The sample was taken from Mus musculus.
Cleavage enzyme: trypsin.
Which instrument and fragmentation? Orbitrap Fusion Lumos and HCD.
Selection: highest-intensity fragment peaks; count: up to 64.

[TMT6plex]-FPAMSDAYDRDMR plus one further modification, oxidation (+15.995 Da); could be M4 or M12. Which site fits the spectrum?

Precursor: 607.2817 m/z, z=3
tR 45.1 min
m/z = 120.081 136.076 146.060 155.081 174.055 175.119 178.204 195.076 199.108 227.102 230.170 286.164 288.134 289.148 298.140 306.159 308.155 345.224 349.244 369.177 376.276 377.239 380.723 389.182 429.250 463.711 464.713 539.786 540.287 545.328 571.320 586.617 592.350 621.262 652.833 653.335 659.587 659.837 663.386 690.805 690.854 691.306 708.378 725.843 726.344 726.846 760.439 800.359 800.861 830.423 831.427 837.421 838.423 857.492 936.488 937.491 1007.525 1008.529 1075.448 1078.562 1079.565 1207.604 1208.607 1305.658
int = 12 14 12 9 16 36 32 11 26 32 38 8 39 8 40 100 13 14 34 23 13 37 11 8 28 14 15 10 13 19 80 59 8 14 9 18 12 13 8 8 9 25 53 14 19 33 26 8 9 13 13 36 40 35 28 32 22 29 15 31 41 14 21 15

[TMT6plex]-FPAM[Oxidation]SDAYDRDMR, modified at M4. M4 fits y4++ at 289.148, y2 at 306.159 and y7++ at 463.711; the alternative, M12, fails to.

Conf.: very strong
Fragment matches: 120.081 (imm. F) | 136.076 (imm. Y) | 175.119 (y1) | 230.170 (tag ion) | 289.148 (y4++) | 306.159 (y2) | 349.244 (a1) | 377.239 (b1) | 463.711 (y7++) | 545.328 (b3) | 830.423 (b6-CH4SO) | 831.427 (b6-CH4SO isotope)